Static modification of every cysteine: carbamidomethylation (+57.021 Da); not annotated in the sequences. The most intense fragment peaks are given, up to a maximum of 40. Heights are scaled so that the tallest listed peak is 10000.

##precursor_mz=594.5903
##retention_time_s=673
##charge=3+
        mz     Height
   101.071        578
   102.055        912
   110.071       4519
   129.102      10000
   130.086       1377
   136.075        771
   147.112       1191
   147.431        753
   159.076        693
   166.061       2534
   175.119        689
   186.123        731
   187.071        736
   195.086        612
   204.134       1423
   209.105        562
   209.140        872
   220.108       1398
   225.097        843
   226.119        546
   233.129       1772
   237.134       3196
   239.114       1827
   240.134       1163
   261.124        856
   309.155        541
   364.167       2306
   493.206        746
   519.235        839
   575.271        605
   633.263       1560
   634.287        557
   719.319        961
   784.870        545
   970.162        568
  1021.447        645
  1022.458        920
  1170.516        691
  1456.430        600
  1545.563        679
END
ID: SHSGDKPYECKECGK [0.90]
Monoisotopic mass: 1780.7509 Da; Backbone bonds with an ion: 5 of 14
Ions assigned: 147.112 y1; 204.134 y2; 364.167 y3; 493.206 y4; 225.097 b2; 129.102 y1-18; 130.086 y1-17; 186.123 y2-18; 102.055 imm(E); 110.071 imm(H); 136.075 imm(Y)

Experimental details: The sample: run type: standard. Ions fragmented via HCD. These are synthetic peptides, not a digest.